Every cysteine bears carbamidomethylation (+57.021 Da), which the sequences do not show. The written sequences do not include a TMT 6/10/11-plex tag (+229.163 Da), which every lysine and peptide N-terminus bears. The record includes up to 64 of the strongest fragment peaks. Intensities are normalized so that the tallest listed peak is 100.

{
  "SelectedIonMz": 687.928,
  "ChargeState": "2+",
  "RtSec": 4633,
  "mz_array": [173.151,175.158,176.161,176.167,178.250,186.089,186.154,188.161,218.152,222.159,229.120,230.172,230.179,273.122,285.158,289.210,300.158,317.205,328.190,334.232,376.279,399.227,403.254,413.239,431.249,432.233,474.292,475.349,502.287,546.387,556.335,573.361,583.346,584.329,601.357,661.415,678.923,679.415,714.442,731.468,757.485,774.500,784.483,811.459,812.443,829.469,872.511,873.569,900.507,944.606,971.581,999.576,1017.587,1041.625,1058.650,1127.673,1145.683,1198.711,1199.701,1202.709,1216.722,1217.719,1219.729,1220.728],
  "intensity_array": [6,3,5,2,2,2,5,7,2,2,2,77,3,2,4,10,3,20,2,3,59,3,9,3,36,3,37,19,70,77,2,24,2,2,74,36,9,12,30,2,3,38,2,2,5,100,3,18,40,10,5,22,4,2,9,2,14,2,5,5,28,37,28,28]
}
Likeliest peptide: SNAVIDAVK
Match probability: 99%
Runners-up: none in contention
Mods: only the fixed ones
Monoisotopic mass: 1373.8284 Da
Share of listed intensity explained: 81%
Bond coverage: 8 of 8
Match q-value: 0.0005
From protein: Putative cell wall binding repeat 2-containing protein (Dhaf_4483, B8FWI6)
Taxon: Desulfitobacterium hafniense
Peptide ends: one end was not made by the enzyme
Stretches of unproven order: none
Assigned peaks:
* 376.279 = y1
* 475.349 = y2
* 546.387 = y3
* 661.415 = y4
* 774.500 = y5
* 873.569 = y6
* 944.606 = y7
* 1058.650 = y8
* 317.205 = b1
* 431.249 = b2
* 502.287 = b3
* 601.357 = b4
* 714.442 = b5
* 829.469 = b6
* 900.507 = b7
* 999.576 = b8
* 1041.625 = y8-NH3
* 413.239 = b2-H2O
* 583.346 = b4-H2O
* 584.329 = b4-NH3
* 811.459 = b6-H2O
* 812.443 = b6-NH3
* 289.210 = a1
* 403.254 = a2
* 474.292 = a3
* 573.361 = a4
* 872.511 = a7
* 971.581 = a8
* 678.923 = precursor-H2O^2
* 679.415 = precursor-NH3^2
* 186.089 = internal NA
* 229.120 = internal ID
* 285.158 = internal NAV
* 300.158 = internal IDA
* 328.190 = internal VID
* 399.227 = internal AVID
* 230.172 = tag ion

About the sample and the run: Biological source: Desulfitobacterium hafniense DCB-2. The sample: strain: DCB-2; material: cells; extract: OFF-Gel peptide fraction; fraction: 06. Digestion enzyme: trypsin. Instrument = Orbitrap Fusion Lumos; fragmentation = HCD.